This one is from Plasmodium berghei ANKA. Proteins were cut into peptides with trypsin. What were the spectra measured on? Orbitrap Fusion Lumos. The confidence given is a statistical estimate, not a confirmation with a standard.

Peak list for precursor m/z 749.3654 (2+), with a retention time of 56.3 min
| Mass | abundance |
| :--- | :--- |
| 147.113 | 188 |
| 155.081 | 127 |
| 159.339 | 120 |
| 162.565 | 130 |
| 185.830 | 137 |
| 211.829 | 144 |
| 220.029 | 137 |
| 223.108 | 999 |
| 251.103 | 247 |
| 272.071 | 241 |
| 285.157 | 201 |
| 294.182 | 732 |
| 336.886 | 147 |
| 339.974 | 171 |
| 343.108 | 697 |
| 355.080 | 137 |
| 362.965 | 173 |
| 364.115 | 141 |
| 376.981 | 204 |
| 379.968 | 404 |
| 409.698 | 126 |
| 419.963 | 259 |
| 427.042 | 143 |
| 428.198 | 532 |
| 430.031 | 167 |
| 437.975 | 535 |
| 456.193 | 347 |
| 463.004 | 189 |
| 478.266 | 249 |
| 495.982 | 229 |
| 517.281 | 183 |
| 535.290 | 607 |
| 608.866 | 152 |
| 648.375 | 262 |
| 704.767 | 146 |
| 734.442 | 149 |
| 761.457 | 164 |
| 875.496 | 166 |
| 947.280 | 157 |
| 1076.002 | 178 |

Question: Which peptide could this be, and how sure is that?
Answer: SYENENIIGPFSK (0.99)

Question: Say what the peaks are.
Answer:
y1: 147.113
y4: 478.266
y5: 535.290
y6: 648.375
y7: 761.457
y8: 875.496
b2: 251.103
y5-H2O: 517.281
a2: 223.108